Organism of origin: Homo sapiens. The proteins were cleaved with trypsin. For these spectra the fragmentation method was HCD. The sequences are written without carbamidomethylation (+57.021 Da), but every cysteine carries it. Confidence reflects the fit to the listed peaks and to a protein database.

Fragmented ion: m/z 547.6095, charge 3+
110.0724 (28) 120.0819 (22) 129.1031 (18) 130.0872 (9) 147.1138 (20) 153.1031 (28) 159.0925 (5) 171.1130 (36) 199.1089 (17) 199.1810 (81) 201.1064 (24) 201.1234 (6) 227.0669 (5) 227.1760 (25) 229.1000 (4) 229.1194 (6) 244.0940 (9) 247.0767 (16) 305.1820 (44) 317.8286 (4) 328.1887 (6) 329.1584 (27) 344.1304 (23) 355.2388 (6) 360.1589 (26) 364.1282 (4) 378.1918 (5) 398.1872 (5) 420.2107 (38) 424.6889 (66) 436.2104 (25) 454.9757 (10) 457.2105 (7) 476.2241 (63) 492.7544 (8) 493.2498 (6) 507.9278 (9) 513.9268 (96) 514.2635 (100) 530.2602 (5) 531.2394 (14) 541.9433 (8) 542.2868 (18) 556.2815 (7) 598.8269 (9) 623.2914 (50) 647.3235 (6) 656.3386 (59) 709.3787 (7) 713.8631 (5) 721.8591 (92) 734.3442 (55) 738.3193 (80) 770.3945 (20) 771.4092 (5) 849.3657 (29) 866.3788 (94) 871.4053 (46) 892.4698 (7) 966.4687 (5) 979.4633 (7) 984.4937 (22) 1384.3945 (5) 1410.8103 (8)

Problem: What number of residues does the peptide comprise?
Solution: The peptide is 14 residues long.

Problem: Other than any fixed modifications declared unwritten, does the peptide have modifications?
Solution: Yep: deamidation on N11.

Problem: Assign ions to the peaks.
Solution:
- y(1)+, 147.11
- y(3)+, 305.18
- y(4)+, 420.21
- y(6)+, 734.34
- y(7)+, 871.41
- y(7)++, 436.21
- y(8)+, 984.49
- y(8)++, 492.75
- y(9)++, 542.29
- y(10)++, 598.83
- y(11)++, 656.34
- y(12)++, 721.86
- y(13)++, 770.39
- y(13)+++, 513.93
- b(2)+, 199.11
- y(1)-H2O+, 129.10
- y(1)-NH3+, 130.09
- y(5)-H2O+, 530.26
- y(5)-NH3+, 531.24
- y(8)-H2O+, 966.47
- y(11)-H2O++, 647.32
- a(2)+, 171.11
- precursor-NH3+++, 541.94
- int DLV, 328.19
- int PMD, 344.13
- int MDL, 360.16
- int PMDL, 457.21
- int PMDLV, 556.28
- Imm-H, 110.07
- Imm-W, 159.09
- y(13)+++ isotope, 514.26

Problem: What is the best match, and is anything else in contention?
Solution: {"TPMDLVLHWQN[+0.9840]GTK": "very strong, 99%"}